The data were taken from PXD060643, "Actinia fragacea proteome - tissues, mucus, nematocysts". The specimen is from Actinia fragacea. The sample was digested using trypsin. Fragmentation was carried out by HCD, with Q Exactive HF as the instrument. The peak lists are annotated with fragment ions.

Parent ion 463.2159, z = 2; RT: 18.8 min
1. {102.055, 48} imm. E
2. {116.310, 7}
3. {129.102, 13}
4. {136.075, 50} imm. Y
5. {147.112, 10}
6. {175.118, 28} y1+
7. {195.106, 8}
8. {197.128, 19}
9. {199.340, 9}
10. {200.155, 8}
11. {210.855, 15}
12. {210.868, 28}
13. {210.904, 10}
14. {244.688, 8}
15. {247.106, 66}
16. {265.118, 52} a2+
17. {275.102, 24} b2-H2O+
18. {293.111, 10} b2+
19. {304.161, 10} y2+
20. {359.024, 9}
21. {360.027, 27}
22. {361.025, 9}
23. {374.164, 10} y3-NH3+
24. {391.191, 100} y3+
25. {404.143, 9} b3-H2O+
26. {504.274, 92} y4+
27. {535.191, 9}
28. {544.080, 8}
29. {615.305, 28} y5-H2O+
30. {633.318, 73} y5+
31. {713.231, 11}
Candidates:
#1 YEEISER (fairly confident, 95%)
PTMs: none
Precursor mass error: -1.8 ppm
Share of listed intensity explained: 66%
Bonds covered: 5 of 6
Protein: Tropomyosin-like (LOC116303629, A0A6P8IPS3)
Precursor neutral mass: 924.417 Da
Specificity: one end was not made by the enzyme